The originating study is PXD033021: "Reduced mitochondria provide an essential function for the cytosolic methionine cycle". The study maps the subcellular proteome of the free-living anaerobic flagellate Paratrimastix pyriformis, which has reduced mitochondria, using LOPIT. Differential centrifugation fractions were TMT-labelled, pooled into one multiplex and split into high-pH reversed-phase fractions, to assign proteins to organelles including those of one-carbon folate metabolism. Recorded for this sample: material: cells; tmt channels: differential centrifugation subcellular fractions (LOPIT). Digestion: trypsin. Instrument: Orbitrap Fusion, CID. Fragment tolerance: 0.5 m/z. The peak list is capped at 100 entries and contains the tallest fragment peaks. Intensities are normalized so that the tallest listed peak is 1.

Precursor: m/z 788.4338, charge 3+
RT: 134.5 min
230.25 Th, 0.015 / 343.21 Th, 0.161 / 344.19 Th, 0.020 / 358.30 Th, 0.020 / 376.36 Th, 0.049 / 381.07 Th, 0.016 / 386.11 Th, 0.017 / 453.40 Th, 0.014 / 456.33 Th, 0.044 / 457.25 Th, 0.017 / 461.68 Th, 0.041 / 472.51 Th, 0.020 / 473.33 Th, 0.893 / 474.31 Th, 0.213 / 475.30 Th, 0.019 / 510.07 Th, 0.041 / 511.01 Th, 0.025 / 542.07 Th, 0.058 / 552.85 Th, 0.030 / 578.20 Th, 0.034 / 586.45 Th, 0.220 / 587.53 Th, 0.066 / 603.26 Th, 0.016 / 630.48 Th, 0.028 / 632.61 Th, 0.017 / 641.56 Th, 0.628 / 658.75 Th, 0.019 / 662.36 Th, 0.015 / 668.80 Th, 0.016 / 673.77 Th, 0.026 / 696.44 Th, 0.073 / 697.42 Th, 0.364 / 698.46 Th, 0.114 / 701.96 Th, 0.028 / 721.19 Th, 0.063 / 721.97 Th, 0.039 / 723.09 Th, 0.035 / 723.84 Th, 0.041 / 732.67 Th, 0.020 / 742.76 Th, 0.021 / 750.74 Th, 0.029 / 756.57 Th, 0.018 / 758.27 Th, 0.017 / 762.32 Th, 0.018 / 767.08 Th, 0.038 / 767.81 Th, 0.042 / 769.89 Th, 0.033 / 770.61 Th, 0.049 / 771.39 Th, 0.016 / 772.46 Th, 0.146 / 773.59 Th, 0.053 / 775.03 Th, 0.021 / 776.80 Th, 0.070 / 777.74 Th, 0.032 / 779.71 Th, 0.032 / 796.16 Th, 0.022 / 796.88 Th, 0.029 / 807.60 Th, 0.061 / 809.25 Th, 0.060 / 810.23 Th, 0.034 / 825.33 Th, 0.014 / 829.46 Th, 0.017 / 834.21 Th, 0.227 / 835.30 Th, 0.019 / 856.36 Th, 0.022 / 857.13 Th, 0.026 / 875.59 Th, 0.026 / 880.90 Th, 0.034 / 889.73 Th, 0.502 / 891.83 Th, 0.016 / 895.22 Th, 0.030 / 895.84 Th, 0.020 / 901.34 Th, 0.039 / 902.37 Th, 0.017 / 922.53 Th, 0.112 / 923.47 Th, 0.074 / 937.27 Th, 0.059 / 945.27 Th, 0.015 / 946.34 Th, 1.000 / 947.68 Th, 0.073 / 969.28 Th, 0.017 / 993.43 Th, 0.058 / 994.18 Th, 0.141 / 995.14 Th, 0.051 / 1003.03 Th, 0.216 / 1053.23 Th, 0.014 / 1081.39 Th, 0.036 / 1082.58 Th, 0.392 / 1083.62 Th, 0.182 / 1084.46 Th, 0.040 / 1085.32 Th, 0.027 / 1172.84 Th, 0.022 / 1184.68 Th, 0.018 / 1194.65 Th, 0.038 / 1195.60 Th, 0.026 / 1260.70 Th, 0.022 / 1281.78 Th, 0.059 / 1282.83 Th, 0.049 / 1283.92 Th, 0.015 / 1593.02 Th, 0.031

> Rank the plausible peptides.
(+229.16)-LSGPLPGAC(+57.02)PPDAEWLPK(+229.16), 0.99

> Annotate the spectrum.
376.36 is y1 | 473.33 is y2 | 586.45 is y3 | 772.46 is y4 | 1281.78 is y9 | 641.56 is y9(2+) | 834.21 is y13(2+) | 343.21 is b1 | 697.42 is b5 | 922.53 is b8 | 1082.58 is b9 | 696.44 is b12(2+) | 889.73 is b15(2+) | 946.34 is b16(2+) | 994.18 is b17(2+) | 456.33 is y2-NH3 | 457.25 is y2-NH3 isotope | 474.31 is y2 isotope | 587.53 is y3 isotope | 698.46 is b5 isotope | 773.59 is y4 isotope | 923.47 is b8 isotope | 1083.62 is b9 isotope | 1282.83 is y9 isotope